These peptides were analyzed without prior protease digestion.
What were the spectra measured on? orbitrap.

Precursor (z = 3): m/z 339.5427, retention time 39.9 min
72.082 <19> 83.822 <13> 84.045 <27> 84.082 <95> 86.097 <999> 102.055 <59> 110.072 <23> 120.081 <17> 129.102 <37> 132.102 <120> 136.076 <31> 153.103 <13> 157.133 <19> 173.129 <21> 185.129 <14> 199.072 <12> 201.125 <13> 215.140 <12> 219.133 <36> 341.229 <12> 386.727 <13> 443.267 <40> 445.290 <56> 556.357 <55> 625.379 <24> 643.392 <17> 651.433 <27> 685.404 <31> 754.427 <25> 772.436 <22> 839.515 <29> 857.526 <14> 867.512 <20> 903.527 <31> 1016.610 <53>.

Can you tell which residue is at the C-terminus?
L/I, that is, leucine or isoleucine.

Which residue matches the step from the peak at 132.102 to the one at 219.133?
The interval measures 87.031 and matches serine (S), residue mass 87.032.

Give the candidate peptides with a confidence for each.
LARSKLESL (very strong, 99%)

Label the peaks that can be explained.
84.045  immonium E-H2O
84.082  immonium K-NH3
86.097  immonium L/I
102.055  immonium E
132.102  y(1)
157.133  a(2)
185.129  b(2)
201.125  y(2)-H2O
219.133  y(2)
341.229  b(3)
443.267  b(8)^2
556.357  b(5)
651.433  b(6)-H2O
867.512  b(8)-H2O
903.527  y(8)
1016.610  precursor

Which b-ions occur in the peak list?
b2, b3, b5 and b8.

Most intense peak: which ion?
The ion immonium L/I gives the peak at m/z 86.097; it corresponds to the immonium ion of leucine or isoleucine.

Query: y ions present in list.
y1, y2 and y8.